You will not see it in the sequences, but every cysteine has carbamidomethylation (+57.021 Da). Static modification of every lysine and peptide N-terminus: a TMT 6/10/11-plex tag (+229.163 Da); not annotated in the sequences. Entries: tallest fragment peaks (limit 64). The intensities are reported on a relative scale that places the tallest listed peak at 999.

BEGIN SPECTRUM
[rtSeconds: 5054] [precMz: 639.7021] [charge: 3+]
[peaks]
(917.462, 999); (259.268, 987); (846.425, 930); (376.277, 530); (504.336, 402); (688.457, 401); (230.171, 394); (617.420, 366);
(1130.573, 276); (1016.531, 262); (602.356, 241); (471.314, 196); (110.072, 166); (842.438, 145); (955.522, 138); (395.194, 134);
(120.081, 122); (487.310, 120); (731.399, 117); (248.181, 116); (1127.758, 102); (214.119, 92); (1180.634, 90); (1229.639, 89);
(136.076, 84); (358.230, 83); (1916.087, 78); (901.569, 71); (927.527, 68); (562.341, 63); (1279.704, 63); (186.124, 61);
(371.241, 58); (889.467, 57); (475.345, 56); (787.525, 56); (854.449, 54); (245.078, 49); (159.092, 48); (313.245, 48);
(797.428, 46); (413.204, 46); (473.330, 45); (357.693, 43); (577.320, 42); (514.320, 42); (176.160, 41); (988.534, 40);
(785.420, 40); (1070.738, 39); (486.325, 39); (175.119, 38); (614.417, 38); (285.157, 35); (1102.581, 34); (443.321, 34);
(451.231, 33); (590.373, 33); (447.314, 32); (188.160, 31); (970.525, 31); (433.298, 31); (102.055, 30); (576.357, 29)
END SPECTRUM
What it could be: {"QLMEDAVNVALQK": "almost certain, 99%"}
Chemical formula: C78[13C]8H147N19[15N]2O25S; Bond coverage: 12 of 12; Source protein: Stage V sporulation protein AD (spoVAD, P40869); Precursor neutral mass: 1916.084 Da
Identified fragments:
| m/z | ion |
|---|---|
| 917.462 | b6 |
| 846.425 | b5 |
| 376.277 | y1 |
| 504.336 | y2 |
| 688.457 | y4 |
| 230.171 | tag ion |
| 617.420 | y3 |
| 1130.573 | b8 |
| 1016.531 | b7 |
| 602.356 | b3 |
| 471.314 | b2 |
| 487.310 | y2-NH3 |
| 731.399 | b4 |
| 214.119 | VN internal |
| 1229.639 | b9 |
| 358.230 | b1 |
| 901.569 | y6 |
| 186.124 | VN-CO internal |
| 889.467 | a6 |
| 787.525 | y5 |
| 245.078 | ED internal |
| 988.534 | a7 |
| 486.325 | y2-H2O |
| 285.157 | AVN internal |
| 1102.581 | a8 |
| 443.321 | a2 |
| 102.055 | Imm-E |

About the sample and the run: The sample under study is from Bacillus subtilis PY79. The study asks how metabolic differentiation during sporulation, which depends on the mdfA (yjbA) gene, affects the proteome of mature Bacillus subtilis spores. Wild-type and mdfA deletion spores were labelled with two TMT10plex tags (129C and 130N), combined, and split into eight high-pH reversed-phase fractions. Experimental condition: strain: PY79; material: mature spores; extract: high pH reversed-phase peptide fraction; fraction: 5. Protease used: trypsin. The peptides were measured on Orbitrap Fusion.